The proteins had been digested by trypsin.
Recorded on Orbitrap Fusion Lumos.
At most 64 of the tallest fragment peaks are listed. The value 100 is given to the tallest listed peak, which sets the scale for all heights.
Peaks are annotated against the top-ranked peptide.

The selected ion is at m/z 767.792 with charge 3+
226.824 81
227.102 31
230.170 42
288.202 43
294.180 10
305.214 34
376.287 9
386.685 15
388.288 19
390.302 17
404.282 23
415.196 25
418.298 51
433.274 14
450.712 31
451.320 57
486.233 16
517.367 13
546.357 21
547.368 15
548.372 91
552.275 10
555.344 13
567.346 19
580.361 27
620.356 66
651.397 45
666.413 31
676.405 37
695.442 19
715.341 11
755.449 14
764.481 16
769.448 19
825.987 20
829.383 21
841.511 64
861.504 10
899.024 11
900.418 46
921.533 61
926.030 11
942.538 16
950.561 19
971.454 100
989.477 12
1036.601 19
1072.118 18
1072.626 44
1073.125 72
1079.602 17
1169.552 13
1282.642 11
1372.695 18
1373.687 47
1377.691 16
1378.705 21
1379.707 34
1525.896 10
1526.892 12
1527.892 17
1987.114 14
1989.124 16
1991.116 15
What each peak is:
305.214 → intact tag
390.302 → a1
418.298 → b1
451.320 → y1
555.344 → b5++
580.361 → y2
620.356 → b3
651.397 → y3
676.405 → b7++
764.481 → y4
769.448 → b8++
825.987 → b9++
841.511 → y9++
861.504 → b10++
899.024 → y10++
926.030 → b11++
942.538 → y11++
950.561 → y5
1079.602 → y6
Putative IDs:
* [TMTpro]-LSN[Deamidated]GK[TMTpro]IEWLAEK[TMTpro]	99%
Modified residues: a TMTpro tag on the N-terminus, deamidation on N3, a TMTpro tag on K5 and a TMTpro tag on K12
Chemical formula: C87[13C]21H176N18[15N]6O29
Monoisotopic mass: 2300.3562 Da
Share of listed intensity explained: 31%
Bonds covered: 10 of 11
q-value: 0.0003
Source protein: Bdellovibrio beta-sandwich domain-containing protein (Bd1859, Q6MLZ4)
Location: 468-479
Precursor neutral mass: 2300.354 Da